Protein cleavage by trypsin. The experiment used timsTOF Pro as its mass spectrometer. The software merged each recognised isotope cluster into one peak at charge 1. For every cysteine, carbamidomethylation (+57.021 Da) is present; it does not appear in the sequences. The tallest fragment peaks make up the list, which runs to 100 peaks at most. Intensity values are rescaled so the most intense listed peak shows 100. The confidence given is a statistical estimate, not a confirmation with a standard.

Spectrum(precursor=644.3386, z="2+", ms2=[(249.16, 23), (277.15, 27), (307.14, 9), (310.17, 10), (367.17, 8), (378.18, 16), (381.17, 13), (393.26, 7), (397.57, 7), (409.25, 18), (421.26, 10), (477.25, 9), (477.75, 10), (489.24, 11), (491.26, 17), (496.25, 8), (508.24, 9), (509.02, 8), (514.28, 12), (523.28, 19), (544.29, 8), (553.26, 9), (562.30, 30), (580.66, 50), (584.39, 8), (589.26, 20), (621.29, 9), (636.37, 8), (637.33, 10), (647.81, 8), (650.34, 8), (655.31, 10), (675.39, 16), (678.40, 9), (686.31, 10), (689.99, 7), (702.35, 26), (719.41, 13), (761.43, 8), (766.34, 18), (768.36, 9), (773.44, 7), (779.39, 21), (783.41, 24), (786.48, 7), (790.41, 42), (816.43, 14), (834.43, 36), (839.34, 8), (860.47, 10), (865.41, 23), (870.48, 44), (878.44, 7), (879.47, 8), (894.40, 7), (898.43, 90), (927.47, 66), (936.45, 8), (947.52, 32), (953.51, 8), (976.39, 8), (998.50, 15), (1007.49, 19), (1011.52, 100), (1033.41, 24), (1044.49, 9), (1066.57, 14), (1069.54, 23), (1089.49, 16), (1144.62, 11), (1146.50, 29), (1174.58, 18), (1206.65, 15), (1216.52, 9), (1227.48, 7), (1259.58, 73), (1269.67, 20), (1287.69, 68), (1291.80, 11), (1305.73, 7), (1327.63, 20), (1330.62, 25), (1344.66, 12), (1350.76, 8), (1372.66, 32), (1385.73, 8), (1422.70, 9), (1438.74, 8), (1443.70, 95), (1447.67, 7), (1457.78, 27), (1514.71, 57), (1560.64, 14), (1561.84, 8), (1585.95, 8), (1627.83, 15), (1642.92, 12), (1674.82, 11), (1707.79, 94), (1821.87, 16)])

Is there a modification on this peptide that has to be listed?
Yes. Reportable: oxidation on M5.

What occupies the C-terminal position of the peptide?
Lysine, symbol K.

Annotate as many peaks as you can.
ion	m/z
a2	249.16
b2	277.15
y2	310.17
y3	409.25
y4	523.28
y5	636.37
y6-CH4SO	719.41
y6	783.41
y7-CH4SO	834.43
y7	898.43
y8-CH4SO	947.52
y8	1011.52
y9	1174.58

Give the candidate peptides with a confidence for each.
* IYLDM(+15.99)LNVYK (confidence 99%)